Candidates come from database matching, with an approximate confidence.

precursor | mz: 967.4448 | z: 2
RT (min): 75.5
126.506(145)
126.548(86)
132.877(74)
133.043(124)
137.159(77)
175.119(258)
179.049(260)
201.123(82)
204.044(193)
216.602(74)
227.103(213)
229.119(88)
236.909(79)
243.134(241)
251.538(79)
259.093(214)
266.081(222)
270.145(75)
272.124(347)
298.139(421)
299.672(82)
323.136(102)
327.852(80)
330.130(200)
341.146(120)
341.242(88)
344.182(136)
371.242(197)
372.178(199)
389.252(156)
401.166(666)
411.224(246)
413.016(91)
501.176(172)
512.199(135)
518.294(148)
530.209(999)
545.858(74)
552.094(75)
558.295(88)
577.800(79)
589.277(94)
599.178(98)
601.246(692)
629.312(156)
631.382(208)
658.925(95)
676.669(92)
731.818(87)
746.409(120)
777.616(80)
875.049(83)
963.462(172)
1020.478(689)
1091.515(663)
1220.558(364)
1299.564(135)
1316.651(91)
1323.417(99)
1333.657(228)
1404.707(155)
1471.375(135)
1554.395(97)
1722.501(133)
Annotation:
175.119 y1+
389.252 y3+
518.294 y4+
631.382 y5+
746.409 y6+
963.462 y8+
1020.478 y9+
1091.515 y10+
1220.558 y11+
272.124 b2+
401.166 b3+
530.209 b4+
601.246 b5+
371.242 y3-H2O+
512.199 b4-H2O+
201.123 internal-DL-CO
229.119 internal-DL
243.134 internal-LE
259.093 internal-EE
330.130 internal-EEA
344.182 internal-LET
372.178 internal-LEE
133.043 immonium C(cam)
Interpretation: (carb)-DLEEALEAGGC(cam)DLETLR
Confidence: near certain
Molecular formula: C78H128N22O33S; Calculated monoisotopic mass: 1932.8735 Da; Error: +0.8 ppm

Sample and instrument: The sample derives from Homo sapiens. Conditions of this sample: clinical group: histologically normal; time: adult; material: monocytes; extract: basic reversed-phase peptide fractionation; method: basic reversed-phase fractionation, LTQ Orbitrap Elite; fraction: 25. Digest: trypsin. Fragmentation by HCD.